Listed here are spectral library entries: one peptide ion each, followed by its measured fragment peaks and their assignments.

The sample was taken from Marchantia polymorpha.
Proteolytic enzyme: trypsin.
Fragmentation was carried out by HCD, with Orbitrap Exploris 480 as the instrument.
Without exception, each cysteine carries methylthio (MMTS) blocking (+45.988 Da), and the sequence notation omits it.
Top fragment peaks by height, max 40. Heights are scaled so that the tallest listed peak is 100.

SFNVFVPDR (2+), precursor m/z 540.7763
120.081 28 imm F
136.075 3
141.102 3
157.133 47
162.091 7
169.097 5
175.119 39 y1
185.128 13
186.123 28 int. NV-CO
207.112 95 a2
213.087 4 int. PD
214.118 8 int. NV
215.139 3
235.107 30 b2
247.144 3 int. VF
262.118 8 int. FN
279.133 10
327.166 3
349.150 23 b3
361.186 7 int. FNV
370.171 25 y3-NH3
387.198 38 y3
403.197 3
420.223 4 a4
435.234 6
448.217 4 b4
486.266 29 y4
550.265 4
582.302 12
619.282 5
633.334 100 y5
653.339 21
732.402 28 y6
742.388 3
768.366 29
829.419 9 y7-NH3
846.445 44 y7
879.398 6
897.408 43
1004.481 4
Conf.: 99%

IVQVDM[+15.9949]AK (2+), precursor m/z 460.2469
127.050 10
129.102 37 y1-H2O
130.086 21 y1-NH3
145.060 13
147.113 43 y1
173.055 9
183.112 10
185.165 100 a2
197.128 63
199.071 9
213.159 24 b2
215.139 63
218.149 11 y2
225.123 23
228.134 12
246.181 15
301.186 9 y3-CH4SO
345.167 17 y6-H2O++
359.155 12
365.185 12 y3
404.249 23
414.161 11
416.213 17 y4-CH4SO
480.211 32 y4
515.281 27 y5-CH4SO
533.291 19
547.318 15
579.279 31 y5
618.356 12
620.323 12
625.328 13
626.313 33
643.339 35 y6-CH4SO
677.345 65
689.327 15 y6-H2O
690.312 29 y6-NH3
707.337 37 y6
742.408 14 y7-CH4SO
806.406 15 y7
864.467 11
Conf.: 99%